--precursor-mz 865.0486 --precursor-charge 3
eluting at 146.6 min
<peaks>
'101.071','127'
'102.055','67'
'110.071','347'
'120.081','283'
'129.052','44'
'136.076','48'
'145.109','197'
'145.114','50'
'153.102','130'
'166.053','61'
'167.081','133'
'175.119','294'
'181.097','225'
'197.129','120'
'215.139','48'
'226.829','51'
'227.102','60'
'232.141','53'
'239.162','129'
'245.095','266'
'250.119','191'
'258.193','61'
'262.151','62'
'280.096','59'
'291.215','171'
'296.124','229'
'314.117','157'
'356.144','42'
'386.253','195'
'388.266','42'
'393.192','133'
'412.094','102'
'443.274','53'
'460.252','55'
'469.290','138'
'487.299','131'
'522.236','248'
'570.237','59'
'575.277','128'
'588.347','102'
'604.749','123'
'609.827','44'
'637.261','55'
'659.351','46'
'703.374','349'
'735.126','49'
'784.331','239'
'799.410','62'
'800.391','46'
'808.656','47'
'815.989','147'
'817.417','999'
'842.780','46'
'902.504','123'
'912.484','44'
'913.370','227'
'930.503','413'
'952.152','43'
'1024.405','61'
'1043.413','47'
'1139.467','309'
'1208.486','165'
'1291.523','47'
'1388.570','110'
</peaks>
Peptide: [iTRAQ4plex]-LQTTDNLLPM[Oxidation]S[Phospho]PEEFDEMSR
How sure: secure, 99%
Could also be: none close
Formula: C103[13C]3H170N26[15N]O42PS2; Calculated monoisotopic mass: 2592.1247 Da; Explained intensity: 65%; Bonds covered: 15 of 19; Residues whose order the peaks leave open: L8-S11, P12-E13
Labelled peaks: 101.07 is Imm-Q; 102.06 is Imm-E; 120.08 is Imm-F; 145.11 is tag ion; 175.12 is y1; 227.10 is internal PE; 245.10 is internal PM[Oxidation]; 258.19 is b1; 262.15 is y2; 356.14 is internal PEE; 386.25 is b2; 393.19 is y3; 412.09 is internal PM[Oxidation]S[Phospho]; 469.29 is b3-H2O; 487.30 is b3; 522.24 is y4; 570.24 is y9^2; 588.35 is b4; 604.75 is y10-H3PO4^2; 637.26 is y5; 703.37 is b5; 784.33 is y6; 799.41 is b6-H2O; 800.39 is b6-NH3; 817.42 is b6; 902.50 is a7; 912.48 is b7-H2O; 913.37 is y7; 930.50 is b7; 1024.41 is y8-H2O; 1139.47 is y9; 1208.49 is y10-H3PO4

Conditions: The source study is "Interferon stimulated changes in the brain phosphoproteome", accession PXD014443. This sample is of Mus musculus origin. The sample: material: primary astrocytes; extract: singly phosphorylated peptides; fraction: 2. Proteins were proteolysed with trypsin. Recorded on Q Exactive.